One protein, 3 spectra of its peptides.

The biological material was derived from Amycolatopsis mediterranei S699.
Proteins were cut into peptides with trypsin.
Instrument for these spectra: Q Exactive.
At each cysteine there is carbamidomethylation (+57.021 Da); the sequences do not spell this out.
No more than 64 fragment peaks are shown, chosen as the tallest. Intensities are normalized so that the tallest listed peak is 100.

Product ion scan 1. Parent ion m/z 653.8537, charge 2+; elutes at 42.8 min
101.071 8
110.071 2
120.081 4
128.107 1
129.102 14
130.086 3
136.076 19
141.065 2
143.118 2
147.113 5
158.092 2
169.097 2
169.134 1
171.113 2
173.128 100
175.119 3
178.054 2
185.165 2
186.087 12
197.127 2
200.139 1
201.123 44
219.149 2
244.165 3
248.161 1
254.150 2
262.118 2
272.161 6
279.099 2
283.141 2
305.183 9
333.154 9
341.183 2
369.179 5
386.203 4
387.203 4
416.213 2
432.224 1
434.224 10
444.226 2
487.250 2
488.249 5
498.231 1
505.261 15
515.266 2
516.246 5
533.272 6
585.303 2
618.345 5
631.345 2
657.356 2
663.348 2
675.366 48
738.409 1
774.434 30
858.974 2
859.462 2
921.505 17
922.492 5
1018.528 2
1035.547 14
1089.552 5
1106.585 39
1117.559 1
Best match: TVANFVGLAEGTK, 0.99
Peak assignments:
| m/z | ion |
|---|---|
| 120.08 | immonium F |
| 129.10 | y1-H2O |
| 130.09 | y1-NH3 |
| 143.12 | internal VA-CO |
| 147.11 | y1 |
| 158.09 | internal AN-CO |
| 171.11 | internal VA |
| 173.13 | a2 |
| 186.09 | internal AN |
| 201.12 | b2 |
| 244.17 | a3 |
| 248.16 | y2 |
| 254.15 | b3-H2O |
| 262.12 | internal NF |
| 272.16 | b3 |
| 305.18 | y3 |
| 333.15 | internal ANF |
| 369.18 | b4-NH3 |
| 386.20 | b4 |
| 416.21 | y4-H2O |
| 432.22 | internal VANF |
| 434.22 | y4 |
| 487.25 | y5-H2O |
| 505.26 | y5 |
| 515.27 | b5-H2O |
| 516.25 | b5-NH3 |
| 533.27 | b5 |
| 618.35 | y6 |
| 657.36 | y7-H2O |
| 675.37 | y7 |
| 774.43 | y8 |
| 921.51 | y9 |
| 1018.53 | y10-NH3 |
| 1035.55 | y10 |
| 1089.55 | y11-NH3 |
| 1106.59 | y11 |

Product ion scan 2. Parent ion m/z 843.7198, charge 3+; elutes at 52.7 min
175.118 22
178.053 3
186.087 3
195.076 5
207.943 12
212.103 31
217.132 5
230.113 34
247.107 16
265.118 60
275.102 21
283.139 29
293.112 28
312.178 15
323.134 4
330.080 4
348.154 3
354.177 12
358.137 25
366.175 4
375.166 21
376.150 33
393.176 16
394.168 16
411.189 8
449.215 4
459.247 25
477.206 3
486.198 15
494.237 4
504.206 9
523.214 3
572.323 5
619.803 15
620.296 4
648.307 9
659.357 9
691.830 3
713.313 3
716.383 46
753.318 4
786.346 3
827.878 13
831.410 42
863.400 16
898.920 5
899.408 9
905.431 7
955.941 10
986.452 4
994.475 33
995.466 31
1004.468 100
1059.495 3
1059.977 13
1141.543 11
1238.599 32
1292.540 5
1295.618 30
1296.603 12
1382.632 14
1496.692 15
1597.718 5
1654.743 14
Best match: EYTQPNAAGTNSGPFYDGSIFHR, 0.99
Peak assignments:
| m/z | ion |
|---|---|
| 175.12 | y1 |
| 186.09 | internal NA |
| 212.10 | internal PN |
| 230.11 | internal TQ |
| 265.12 | a2 |
| 275.10 | b2-H2O |
| 283.14 | internal PNA |
| 293.11 | b2 |
| 312.18 | y2 |
| 354.18 | internal PNAA |
| 375.17 | internal YTQ-H2O |
| 376.15 | b3-H2O |
| 393.18 | internal YTQ |
| 459.25 | y3 |
| 504.21 | b4-H2O |
| 523.21 | internal PFYD |
| 572.32 | y4 |
| 619.80 | y10++ |
| 648.31 | y11++ |
| 659.36 | y5 |
| 691.83 | y12++ |
| 716.38 | y6 |
| 786.35 | b7-H2O |
| 827.88 | y15++ |
| 831.41 | y7 |
| 863.40 | y16++ |
| 898.92 | y17++ |
| 955.94 | y18++ |
| 994.48 | y8 |
| 995.47 | y19-H2O++ |
| 1004.47 | y19++ |
| 1059.50 | y20-H2O++ |
| 1059.98 | y20-NH3++ |
| 1141.54 | y9 |
| 1238.60 | y10 |
| 1295.62 | y11 |
| 1382.63 | y12 |
| 1496.69 | y13 |
| 1597.72 | y14 |
| 1654.74 | y15 |

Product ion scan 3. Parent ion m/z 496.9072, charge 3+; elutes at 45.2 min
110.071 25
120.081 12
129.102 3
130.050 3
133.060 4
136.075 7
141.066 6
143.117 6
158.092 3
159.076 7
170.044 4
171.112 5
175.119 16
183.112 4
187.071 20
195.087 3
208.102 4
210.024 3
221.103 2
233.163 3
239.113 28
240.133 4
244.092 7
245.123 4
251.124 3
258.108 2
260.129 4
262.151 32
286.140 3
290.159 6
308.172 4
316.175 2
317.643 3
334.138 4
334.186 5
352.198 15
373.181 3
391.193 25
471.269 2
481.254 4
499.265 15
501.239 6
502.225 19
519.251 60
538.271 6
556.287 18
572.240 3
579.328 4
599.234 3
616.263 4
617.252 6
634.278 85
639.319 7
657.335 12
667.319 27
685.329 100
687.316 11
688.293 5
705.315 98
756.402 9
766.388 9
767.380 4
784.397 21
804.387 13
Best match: HTIFGEVADQESR, 0.99
Peak assignments:
| m/z | ion |
|---|---|
| 110.07 | immonium H |
| 120.08 | immonium F |
| 143.12 | internal VA-CO |
| 158.09 | y1-NH3 |
| 159.08 | internal GE-CO |
| 171.11 | internal VA |
| 175.12 | y1 |
| 187.07 | internal GE |
| 221.10 | b2-H2O |
| 239.11 | b2 |
| 244.09 | internal DQ |
| 245.12 | y2-NH3 |
| 251.12 | y4-H2O++ |
| 258.11 | internal QE |
| 260.13 | y4++ |
| 262.15 | y2 |
| 286.14 | internal GEV |
| 317.64 | y5++ |
| 334.14 | internal FGE |
| 334.19 | b3-H2O |
| 352.20 | b3 |
| 373.18 | y3-H2O |
| 391.19 | y3 |
| 471.27 | a4 |
| 481.25 | b4-H2O |
| 499.27 | b4 |
| 501.24 | y4-H2O |
| 502.23 | y4-NH3 |
| 519.25 | y4 |
| 538.27 | b5-H2O |
| 556.29 | b5 |
| 616.26 | y5-H2O |
| 617.25 | y5-NH3 |
| 634.28 | y5 |
| 657.34 | a6 |
| 667.32 | b6-H2O |
| 685.33 | b6 |
| 688.29 | y6-NH3 |
| 705.32 | y6 |
| 756.40 | a7 |
| 766.39 | b7-H2O |
| 784.40 | b7 |
| 804.39 | y7 |

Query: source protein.
Peptidyl-prolyl cis-trans isomerase (RAM_00175, A0A9R0NQ25).

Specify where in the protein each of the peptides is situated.
TVANFVGLAEGTK (24-36), EYTQPNAAGTNSGPFYDGSIFHR (37-59), HTIFGEVADQESR (127-139).

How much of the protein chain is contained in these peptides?
49 of 171 residues; coverage 29%.